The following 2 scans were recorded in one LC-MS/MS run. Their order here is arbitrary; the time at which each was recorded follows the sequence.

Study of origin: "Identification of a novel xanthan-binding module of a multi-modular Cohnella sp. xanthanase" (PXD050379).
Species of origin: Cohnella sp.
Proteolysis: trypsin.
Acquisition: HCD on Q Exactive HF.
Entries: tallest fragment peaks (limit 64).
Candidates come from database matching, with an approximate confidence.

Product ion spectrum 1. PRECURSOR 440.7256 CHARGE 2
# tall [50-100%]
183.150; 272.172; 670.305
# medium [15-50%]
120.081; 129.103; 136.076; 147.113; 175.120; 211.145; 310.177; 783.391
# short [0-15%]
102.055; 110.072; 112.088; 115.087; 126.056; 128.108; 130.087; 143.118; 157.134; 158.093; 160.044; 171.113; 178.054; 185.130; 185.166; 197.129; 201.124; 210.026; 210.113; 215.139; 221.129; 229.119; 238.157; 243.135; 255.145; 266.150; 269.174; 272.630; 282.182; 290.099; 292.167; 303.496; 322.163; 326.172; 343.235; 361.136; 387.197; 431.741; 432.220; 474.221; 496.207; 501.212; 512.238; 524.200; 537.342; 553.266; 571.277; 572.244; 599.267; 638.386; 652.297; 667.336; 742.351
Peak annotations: 147.113 (y1); 310.177 (y2); 512.238 (y4); 599.267 (y5); 670.305 (y6); 783.391 (y7); 211.145 (b2); 282.182 (b3); 571.277 (b6); 129.103 (y1-18); 130.087 (y1-17); 292.167 (y2-18); 652.297 (y6-18); 553.266 (b6-18); 183.150 (a2); 157.134 (IA-28 internal); 185.130 (IA internal); 290.099 (SSD internal); 361.136 (ASSD internal); 136.076 (Y immonium)
Peptide call: PIASSDYK (prob. 99%)
Eluted at 35.8 min

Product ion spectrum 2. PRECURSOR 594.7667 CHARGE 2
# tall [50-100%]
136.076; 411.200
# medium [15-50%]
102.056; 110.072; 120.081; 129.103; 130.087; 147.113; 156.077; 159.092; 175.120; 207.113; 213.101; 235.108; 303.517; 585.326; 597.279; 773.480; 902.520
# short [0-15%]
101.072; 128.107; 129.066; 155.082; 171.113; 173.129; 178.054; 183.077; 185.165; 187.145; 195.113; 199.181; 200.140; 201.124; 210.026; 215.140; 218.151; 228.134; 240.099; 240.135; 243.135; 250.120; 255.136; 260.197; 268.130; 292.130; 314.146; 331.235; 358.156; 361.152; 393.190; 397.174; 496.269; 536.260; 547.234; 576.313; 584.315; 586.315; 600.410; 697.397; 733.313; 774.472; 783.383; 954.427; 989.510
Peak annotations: 156.077 (y1); 213.101 (y2); 314.146 (y3); 411.200 (y4); 597.279 (y5); 954.427 (y8); 235.108 (b2); 292.130 (b3); 393.190 (y4-18); 207.113 (a2); 101.072 (AG-28 internal); 129.066 (AG internal); 110.072 (H immonium); 136.076 (Y immonium); 159.092 (W immonium)
Peptide call: YAGNWWPTGH (prob. 99%)
Eluted at 50.1 min